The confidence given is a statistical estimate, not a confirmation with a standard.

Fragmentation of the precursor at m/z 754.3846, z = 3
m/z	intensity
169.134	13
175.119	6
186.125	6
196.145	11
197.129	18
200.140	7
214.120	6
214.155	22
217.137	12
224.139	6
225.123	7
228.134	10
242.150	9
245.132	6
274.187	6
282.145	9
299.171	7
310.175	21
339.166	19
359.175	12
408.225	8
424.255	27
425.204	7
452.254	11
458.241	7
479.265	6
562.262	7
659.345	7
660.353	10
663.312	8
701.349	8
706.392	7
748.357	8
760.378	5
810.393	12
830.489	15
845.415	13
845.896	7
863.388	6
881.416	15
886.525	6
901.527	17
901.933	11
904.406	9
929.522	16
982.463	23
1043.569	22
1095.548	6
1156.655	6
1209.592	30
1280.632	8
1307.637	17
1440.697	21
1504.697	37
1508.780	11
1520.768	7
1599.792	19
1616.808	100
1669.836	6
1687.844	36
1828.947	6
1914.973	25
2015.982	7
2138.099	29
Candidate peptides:
#1 QLGGIAPGM[Carbamidomethyl]VANLTAFTHDYK (confidence 0.65)
Ion assignments: {"310.18": "y2", "425.20": "y3", "562.26": "y4", "663.31": "y5", "881.42": "y7", "982.46": "y8", "1095.55": "y9", "1209.59": "y10", "1280.63": "y11", "242.15": "b2", "299.17": "b3", "224.14": "b2-H2O", "225.12": "b2-NH3", "282.15": "b3-NH3", "339.17": "b4-NH3", "452.25": "b5-NH3", "214.16": "a2", "228.13": "LGG internal", "359.18": "M[Carbamidomethyl]VA internal"}

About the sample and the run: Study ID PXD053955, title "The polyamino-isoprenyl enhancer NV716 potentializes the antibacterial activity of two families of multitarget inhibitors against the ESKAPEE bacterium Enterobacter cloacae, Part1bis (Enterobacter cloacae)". Source organism: Enterobacter cloacae. Sample details: strain: ATCC 23355; material: cell lysate; extract: streptavidin enrichment of click-labelled proteins. Proteins were subjected to digestion with trypsin. Spectra were acquired on Q Exactive Plus. These are deconvoluted peaks, so an ion of higher charge, the precursor included, can appear at its 1+ m/z.